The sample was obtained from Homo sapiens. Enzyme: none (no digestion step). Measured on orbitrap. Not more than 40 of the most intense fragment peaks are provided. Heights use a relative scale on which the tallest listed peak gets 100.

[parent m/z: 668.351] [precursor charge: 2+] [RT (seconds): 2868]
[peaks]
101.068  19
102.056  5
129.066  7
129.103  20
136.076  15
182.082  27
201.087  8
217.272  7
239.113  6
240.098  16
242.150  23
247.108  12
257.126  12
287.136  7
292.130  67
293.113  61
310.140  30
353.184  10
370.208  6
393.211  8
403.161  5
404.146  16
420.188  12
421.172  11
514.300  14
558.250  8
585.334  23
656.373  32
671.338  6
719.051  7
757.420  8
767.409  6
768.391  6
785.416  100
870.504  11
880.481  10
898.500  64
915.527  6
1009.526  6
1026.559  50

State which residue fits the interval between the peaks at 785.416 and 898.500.
The spacing comes out at 113.084. That corresponds to leucine or isoleucine (L/I), residue mass 113.084.

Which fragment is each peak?
182.082 y1
310.140 y2
514.300 b5
585.334 b6
656.373 b7
785.416 b8
393.211 b8++
898.500 b9
1026.559 b10
292.130 y2-H2O
293.113 y2-NH3
420.188 y3-H2O
421.172 y3-NH3
767.409 b8-H2O
768.391 b8-NH3
880.481 b9-H2O
1009.526 b10-NH3
757.420 a8
870.504 a9
201.087 AE internal
242.150 LQ internal
257.126 QQ internal
287.136 SQA internal
370.208 LQQ internal
102.056 immonium E
136.076 immonium Y

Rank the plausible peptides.
KVSQAAAELQQY, probability 99%

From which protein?
Guanine nucleotide-binding protein G(I)/G(S)/G(O) subunit gamma-10 (GNG10, P50151), residues 27 to 38.

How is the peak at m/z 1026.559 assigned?
The ion at m/z 1026.559 is b10, corresponding to the first 10 residues (KVSQAAAELQ), charge 1+.

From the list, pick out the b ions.
b5, b6, b7, b8, b9 and b10.